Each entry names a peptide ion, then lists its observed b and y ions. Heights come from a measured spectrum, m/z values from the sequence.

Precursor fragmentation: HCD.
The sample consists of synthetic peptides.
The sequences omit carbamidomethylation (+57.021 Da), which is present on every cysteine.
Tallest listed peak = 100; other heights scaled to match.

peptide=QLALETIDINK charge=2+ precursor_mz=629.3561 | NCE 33
- mz=147.113 int=93 y1
- mz=242.150 int=57 b2
- mz=261.156 int=84 y2
- mz=313.187 int=51 b3
- mz=374.240 int=47 y3
- mz=473.266 int=8 y8(2+)
- mz=489.267 int=63 y4
- mz=602.351 int=31 y5
- mz=703.398 int=86 y6
- mz=832.441 int=91 y7
- mz=945.525 int=55 y8
- mz=1016.562 int=100 y9
- mz=1129.646 int=11 y10

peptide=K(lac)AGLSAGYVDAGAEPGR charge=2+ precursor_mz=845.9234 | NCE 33
- mz=175.119 int=26 y1
- mz=232.140 int=28 y2
- mz=272.160 int=40 b2
- mz=329.182 int=93 b3
- mz=442.266 int=7 b4
- mz=458.236 int=7 y4
- mz=529.273 int=3 y5
- mz=586.294 int=18 y6
- mz=657.331 int=77 y7
- mz=772.358 int=38 y8
- mz=871.427 int=33 y9
- mz=1034.490 int=22 y10
- mz=1091.512 int=81 y11
- mz=1162.549 int=56 y12
- mz=1249.581 int=100 y13
- mz=1362.654 int=15 b14
- mz=1362.665 int=15 y14
- mz=1419.686 int=47 y15
- mz=1490.723 int=16 y16

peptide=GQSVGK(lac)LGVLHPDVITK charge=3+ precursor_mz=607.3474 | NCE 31
- mz=147.113 int=26 y1
- mz=186.087 int=100 b2
- mz=248.160 int=39 y2
- mz=273.119 int=24 b3
- mz=315.166 int=4 b6(2+)
- mz=336.700 int=3 y6(2+)
- mz=361.245 int=7 y3
- mz=372.188 int=1 b4
- mz=400.219 int=2 b8(2+)
- mz=460.313 int=8 y4
- mz=461.771 int=4 y8(2+)
- mz=506.295 int=1 b10(2+)
- mz=511.306 int=2 y9(2+)
- mz=539.816 int=12 y10(2+)
- mz=575.340 int=2 y5
- mz=596.358 int=29 y11(2+)
- mz=629.325 int=1 b6
- mz=672.393 int=52 y6
- mz=696.417 int=6 y12(2+)
- mz=724.927 int=48 y13(2+)
- mz=742.409 int=1 b7
- mz=774.461 int=11 y14(2+)
- mz=799.431 int=3 b8
- mz=809.452 int=34 y7
- mz=817.977 int=21 y15(2+)
- mz=837.465 int=1 b16(2+)
- mz=922.536 int=17 y8
- mz=1021.604 int=6 y9
- mz=1078.625 int=32 y10
- mz=1191.710 int=19 y11
- mz=1448.847 int=3 y13

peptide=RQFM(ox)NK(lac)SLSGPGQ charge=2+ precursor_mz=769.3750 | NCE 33
- mz=147.076 int=32 y1
- mz=204.098 int=24 y2
- mz=285.167 int=3 b2
- mz=301.151 int=100 y3
- mz=358.172 int=56 y4
- mz=432.235 int=3 b3
- mz=445.204 int=20 y5
- mz=447.219 int=3 b6(2+)
- mz=490.735 int=4 b7(2+)
- mz=547.277 int=1 b8(2+)
- mz=558.288 int=4 y6
- mz=579.271 int=5 b4
- mz=590.793 int=1 b9(2+)
- mz=645.320 int=3 y7
- mz=667.830 int=1 b11(2+)
- mz=693.314 int=5 b5
- mz=696.340 int=1 b12(2+)
- mz=893.430 int=15 b6
- mz=980.462 int=16 b7
- mz=1093.546 int=30 b8
- mz=1180.578 int=36 b9
- mz=1237.599 int=55 b10
- mz=1391.674 int=8 b12

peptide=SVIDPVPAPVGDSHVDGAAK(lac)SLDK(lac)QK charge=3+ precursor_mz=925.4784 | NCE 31
- mz=147.113 int=4 y1
- mz=187.108 int=64 b2
- mz=275.171 int=9 y2
- mz=300.192 int=10 b3
- mz=352.203 int=1 y5(2+)
- mz=395.719 int=1 y6(2+)
- mz=415.219 int=20 b4
- mz=475.287 int=12 y3
- mz=512.271 int=13 b5
- mz=590.314 int=6 y4
- mz=611.340 int=9 b6
- mz=652.838 int=1 y11(2+)
- mz=702.372 int=1 y12(2+)
- mz=703.398 int=2 y5
- mz=770.902 int=2 y13(2+)
- mz=790.430 int=11 y6
- mz=900.442 int=5 y16(2+)
- mz=975.551 int=2 b10
- mz=998.503 int=48 y18(2+)
- mz=1034.021 int=3 y19(2+)
- mz=1082.548 int=100 y20(2+)
- mz=1132.082 int=9 y21(2+)
- mz=1180.608 int=27 y22(2+)
- mz=1189.642 int=12 y10
- mz=1238.122 int=1 y23(2+)
- mz=1250.632 int=16 b24(2+)
- mz=1294.664 int=2 y24(2+)
- mz=1304.669 int=15 y11
- mz=1403.738 int=2 y12
- mz=1540.797 int=1 y13
- mz=1627.829 int=2 y14
- mz=1742.856 int=2 y15
- mz=1799.877 int=2 y16
- mz=1898.945 int=1 y17
- mz=1995.998 int=2 y18

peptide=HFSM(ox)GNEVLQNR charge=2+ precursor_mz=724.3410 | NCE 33
- mz=175.119 int=8 y1
- mz=285.135 int=100 b2
- mz=289.162 int=5 y2
- mz=372.167 int=6 b3
- mz=417.220 int=8 y3
- mz=519.202 int=2 b4
- mz=530.305 int=13 y4
- mz=629.373 int=11 y5
- mz=655.812 int=2 y11(2+)
- mz=758.416 int=8 y6
- mz=819.309 int=4 b7
- mz=872.458 int=6 y7
- mz=918.377 int=5 b8
- mz=929.480 int=24 y8
- mz=1031.462 int=3 b9
- mz=1076.515 int=6 y9
- mz=1159.520 int=2 b10
- mz=1163.547 int=52 y10
- mz=1310.616 int=18 y11

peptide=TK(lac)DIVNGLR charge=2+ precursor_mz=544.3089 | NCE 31
- mz=175.119 int=18 y1
- mz=288.203 int=2 y2
- mz=302.171 int=30 b2
- mz=345.224 int=8 y3
- mz=417.198 int=26 b3
- mz=459.267 int=16 y4
- mz=493.785 int=8 y8(2+)
- mz=530.282 int=5 b4
- mz=558.336 int=32 y5
- mz=629.350 int=1 b5
- mz=671.420 int=24 y6
- mz=743.393 int=1 b6
- mz=786.447 int=100 y7
- mz=800.415 int=1 b7
- mz=986.563 int=5 y8

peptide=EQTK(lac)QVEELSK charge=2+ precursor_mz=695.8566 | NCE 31
- mz=147.113 int=100 y1
- mz=234.145 int=74 y2
- mz=258.108 int=55 b2
- mz=347.229 int=25 y3
- mz=359.156 int=15 b3
- mz=458.225 int=3 b7(2+)
- mz=476.271 int=24 y4
- mz=516.782 int=1 y8(2+)
- mz=559.272 int=1 b4
- mz=567.306 int=23 y9(2+)
- mz=605.314 int=60 y5
- mz=631.335 int=10 y10(2+)
- mz=704.383 int=93 y6
- mz=786.399 int=9 b6
- mz=832.441 int=71 y7
- mz=1032.557 int=32 y8
- mz=1133.605 int=64 y9
- mz=1244.600 int=3 b10

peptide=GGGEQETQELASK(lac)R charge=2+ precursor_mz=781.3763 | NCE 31
- mz=115.050 int=7 b2
- mz=172.072 int=16 b3
- mz=175.119 int=45 y1
- mz=301.114 int=30 b4
- mz=375.235 int=16 y2
- mz=429.173 int=21 b5
- mz=452.248 int=1 y7(2+)
- mz=462.267 int=77 y3
- mz=533.304 int=90 y4
- mz=558.215 int=13 b6
- mz=646.388 int=66 y5
- mz=659.263 int=7 b7
- mz=695.844 int=1 y11(2+)
- mz=752.866 int=1 y13(2+)
- mz=775.431 int=58 y6
- mz=787.322 int=3 b8
- mz=903.489 int=61 y7
- mz=916.364 int=4 b9
- mz=1004.537 int=100 y8
- mz=1029.448 int=3 b10
- mz=1100.485 int=1 b11
- mz=1133.580 int=61 y9
- mz=1187.517 int=1 b12
- mz=1261.638 int=20 y10
- mz=1387.634 int=1 b13

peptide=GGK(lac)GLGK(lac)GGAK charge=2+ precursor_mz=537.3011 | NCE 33
- mz=115.050 int=2 b2
- mz=147.113 int=4 y1
- mz=218.150 int=3 y2
- mz=275.171 int=6 y3
- mz=295.169 int=1 y6(2+)
- mz=315.166 int=38 b3
- mz=332.193 int=20 y4
- mz=351.711 int=1 y7(2+)
- mz=371.708 int=1 b7(2+)
- mz=372.188 int=11 b4
- mz=480.280 int=14 y9(2+)
- mz=485.272 int=4 b5
- mz=508.790 int=1 y10(2+)
- mz=532.309 int=7 y5
- mz=542.293 int=1 b6
- mz=589.330 int=52 y6
- mz=702.414 int=20 y7
- mz=742.409 int=1 b7
- mz=759.436 int=100 y8
- mz=799.431 int=1 b8
- mz=856.452 int=1 b9
- mz=927.489 int=1 b10
- mz=959.552 int=3 y9

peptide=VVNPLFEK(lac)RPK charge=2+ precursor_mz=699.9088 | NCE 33
- mz=147.113 int=10 y1
- mz=199.144 int=38 b2
- mz=244.166 int=7 y2
- mz=313.187 int=19 b3
- mz=400.267 int=7 y3
- mz=410.240 int=4 b4
- mz=438.751 int=7 y6(2+)
- mz=495.293 int=4 y7(2+)
- mz=500.279 int=8 b8(2+)
- mz=543.819 int=75 y8(2+)
- mz=600.383 int=19 y4
- mz=600.840 int=36 y9(2+)
- mz=650.375 int=6 y10(2+)
- mz=729.425 int=24 y5
- mz=876.494 int=64 y6
- mz=989.578 int=24 y7
- mz=1086.631 int=100 y8
- mz=1200.674 int=41 y9
- mz=1299.742 int=2 y10

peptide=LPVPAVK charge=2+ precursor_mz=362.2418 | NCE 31
- mz=147.113 int=14 y1
- mz=207.639 int=3 y4(2+)
- mz=211.144 int=16 b2
- mz=246.181 int=8 y2
- mz=257.173 int=1 y5(2+)
- mz=305.700 int=81 y6(2+)
- mz=310.213 int=4 b3
- mz=317.218 int=1 y3
- mz=407.265 int=1 b4
- mz=414.271 int=100 y4
- mz=478.302 int=2 b5
- mz=513.340 int=22 y5
- mz=577.371 int=1 b6
- mz=610.392 int=56 y6